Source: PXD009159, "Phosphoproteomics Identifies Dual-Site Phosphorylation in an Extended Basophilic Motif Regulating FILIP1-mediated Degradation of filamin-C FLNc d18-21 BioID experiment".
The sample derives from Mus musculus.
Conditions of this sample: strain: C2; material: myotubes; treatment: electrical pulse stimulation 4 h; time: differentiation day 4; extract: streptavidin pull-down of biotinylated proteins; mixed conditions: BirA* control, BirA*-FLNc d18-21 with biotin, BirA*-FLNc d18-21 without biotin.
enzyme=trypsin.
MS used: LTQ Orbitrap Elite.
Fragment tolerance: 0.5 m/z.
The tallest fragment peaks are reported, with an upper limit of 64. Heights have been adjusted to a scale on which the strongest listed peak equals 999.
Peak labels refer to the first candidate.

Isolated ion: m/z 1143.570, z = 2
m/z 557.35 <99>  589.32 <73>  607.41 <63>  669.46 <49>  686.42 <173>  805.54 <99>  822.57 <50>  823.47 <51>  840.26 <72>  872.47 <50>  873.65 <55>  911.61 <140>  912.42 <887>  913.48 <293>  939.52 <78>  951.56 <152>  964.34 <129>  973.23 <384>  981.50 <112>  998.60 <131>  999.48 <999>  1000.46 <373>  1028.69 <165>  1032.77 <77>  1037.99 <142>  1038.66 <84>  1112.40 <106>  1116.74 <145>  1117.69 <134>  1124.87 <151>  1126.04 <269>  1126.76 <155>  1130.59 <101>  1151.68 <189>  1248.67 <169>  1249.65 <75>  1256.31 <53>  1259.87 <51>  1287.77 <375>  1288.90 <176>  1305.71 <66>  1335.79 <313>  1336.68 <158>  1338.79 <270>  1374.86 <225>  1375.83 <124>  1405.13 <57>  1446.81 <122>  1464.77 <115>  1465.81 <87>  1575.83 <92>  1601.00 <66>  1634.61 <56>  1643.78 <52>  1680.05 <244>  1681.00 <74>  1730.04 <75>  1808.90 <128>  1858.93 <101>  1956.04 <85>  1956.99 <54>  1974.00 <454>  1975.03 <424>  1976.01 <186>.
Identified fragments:
999.48  y8
912.42  y7
1974.00  b17
1975.03  b17 isotope
973.23  y16^2
1287.77  b11
1000.46  y8 isotope
1335.79  y11
913.48  y7 isotope
1680.05  y14
1374.86  b12
1151.68  b10
1288.90  b11 isotope
686.42  y5
1248.67  y10
1028.69  y17-H2O^2
1336.68  y11 isotope
951.56  b8
1808.90  y15
1375.83  b12 isotope
1446.81  y12-H2O
1464.77  y12
981.50  y8-H2O
1858.93  b16
805.54  b7-NH3
557.35  y4
1575.83  y13-NH3
1465.81  y12 isotope
1956.04  b17-H2O
1038.66  b9
1730.04  b15
1249.65  y10 isotope
1681.00  y14 isotope
589.32  b5-H2O
1601.00  b14
607.41  b5
1259.87  a11
822.57  b7
669.46  y5-NH3
Proposed sequence: LVEK(+8)ESQESLK(+8)SPEEEDQR(+10)
Conf.: 99%
Explained intensity: 74%
Bond coverage: 13 of 18
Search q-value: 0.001
From protein: Nestin (Nes, Q6P5H2)
Residues: 808-826
Protein's organism: Mus musculus